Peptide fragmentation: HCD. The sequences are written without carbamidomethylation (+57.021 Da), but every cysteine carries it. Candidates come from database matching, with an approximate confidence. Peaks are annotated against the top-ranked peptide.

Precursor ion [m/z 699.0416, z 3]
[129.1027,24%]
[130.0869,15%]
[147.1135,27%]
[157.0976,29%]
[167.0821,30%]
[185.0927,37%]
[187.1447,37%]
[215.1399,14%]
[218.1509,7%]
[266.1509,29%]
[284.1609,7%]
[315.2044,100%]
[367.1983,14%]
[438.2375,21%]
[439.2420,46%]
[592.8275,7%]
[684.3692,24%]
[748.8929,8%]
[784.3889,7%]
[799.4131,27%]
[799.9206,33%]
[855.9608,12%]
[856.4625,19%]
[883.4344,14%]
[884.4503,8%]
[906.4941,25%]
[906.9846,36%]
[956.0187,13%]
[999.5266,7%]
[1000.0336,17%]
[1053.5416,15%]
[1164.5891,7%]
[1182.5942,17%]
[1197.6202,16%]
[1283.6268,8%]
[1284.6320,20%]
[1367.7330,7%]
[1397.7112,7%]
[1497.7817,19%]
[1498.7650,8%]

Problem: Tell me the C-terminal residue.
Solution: That is lysine (K).

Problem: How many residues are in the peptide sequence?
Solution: Peptide length = 20 residues.

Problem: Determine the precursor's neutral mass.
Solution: 2094.103 Da [(m/z − 1.00728) × 3].

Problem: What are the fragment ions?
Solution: 147.1135 y1, 218.1509 y2, 315.2044 y3, 784.3889 y7, 1197.6202 y11, 1367.7330 y13, 684.3692 y13²⁺, 748.8929 y14²⁺, 799.4131 y15²⁺, 855.9608 y16²⁺, 906.4941 y17²⁺, 956.0187 y18²⁺, 999.5266 y19²⁺, 185.0927 b2, 284.1609 b3, 129.1027 y1-H2O, 130.0869 y1-NH3, 167.0821 b2-H2O, 266.1509 b3-H2O, 367.1983 b4-H2O, 157.0976 a2, 187.1447 int(TL-CO), 215.1399 int(TL), 799.9206 y15²⁺ iso1, 856.4625 y16²⁺ iso1

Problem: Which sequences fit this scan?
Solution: PSVTLTEGLGTVRPEQDPAK
Probability: 99%
Alternatives: n/a

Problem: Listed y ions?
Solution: y1, y2, y3, y7, y11, y13, y14, y15, y16, y17, y18 and y19.

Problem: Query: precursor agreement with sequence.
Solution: Against the calculated m/z of 699.0392, the error is +3.5 ppm.

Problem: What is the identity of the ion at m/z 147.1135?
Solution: m/z 147.1135 is y1: the last residue (K), charge 1+.